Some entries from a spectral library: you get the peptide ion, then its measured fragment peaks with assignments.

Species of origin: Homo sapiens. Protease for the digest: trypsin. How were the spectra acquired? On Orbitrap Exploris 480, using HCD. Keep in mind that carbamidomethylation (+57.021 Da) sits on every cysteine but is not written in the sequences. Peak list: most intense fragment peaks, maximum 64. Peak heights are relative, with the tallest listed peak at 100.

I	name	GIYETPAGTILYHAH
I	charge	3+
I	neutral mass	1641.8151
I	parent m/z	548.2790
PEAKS
(136.076 100) <imm(Y)>
(143.118 83) <a_2>
(293.111 38) <int. YE>
(263.139 30)
(173.128 26)
(156.077 25) <y_1>
(911.476 23) <y_8>
(171.112 23) <b_2>
(265.119 23) <int. YE-28>
(540.285 20) <y_10^2>
(120.081 19)
(110.071 18) <imm(H)>
(982.508 17) <y_9>
(527.233 14) <y_4>
(141.102 13)
(819.419 12)
(364.174 12) <y_3>
(439.237 11)
(531.281 11) <y_10-18^2>
(581.808 10) <y_11-18^2>
(640.323 10) <y_5>
(227.113 10) <y_2>
(389.185 9)
(278.153 9)
(409.216 9)
(965.489 9)
(963.561 9)
(497.545 8)
(660.354 8)
(177.112 8)
(129.104 8)
(143.082 8)
(439.728 8)
(213.087 7)
(572.301 7)
(604.421 7)
(490.267 6)
Posterior probability: 0.99

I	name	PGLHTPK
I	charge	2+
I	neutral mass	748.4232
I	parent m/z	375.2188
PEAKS
(115.086 100)
(478.303 82)
(365.219 76)
(244.165 67) <y_2>
(652.374 66) <y_6>
(143.081 58)
(175.119 56)
(366.217 52) <precursor-18^2>
(589.339 51)
(409.220 47) <int. GLHT>
(161.129 44)
(606.361 44)
(110.071 39) <imm(H)>
(634.361 36) <y_6-18>
(129.103 35) <y_1-18>
(155.082 34) <b_2>
(304.176 34)
(120.081 34)
(294.680 32)
(147.114 30) <y_1>
(143.118 30)
(130.086 29) <y_1-17>
(239.114 26)
(127.086 25) <a_2>
(488.261 25) <b_5-18>
(200.102 23)
(357.067 22)
(464.265 21) <y_4-18>
(678.400 20)
(653.388 19)
(482.274 18) <y_4>
(359.069 18)
(271.141 17)
(308.169 16)
(136.076 16)
(677.391 16)
(345.214 16) <y_3>
(197.130 13)
(405.226 13) <b_4>
(357.206 13)
(506.271 13) <b_5>
(286.167 12)
(177.103 12)
(433.065 10)
(203.117 10) <b_4^2>
(201.125 10)
(130.154 10)
Posterior probability: 0.99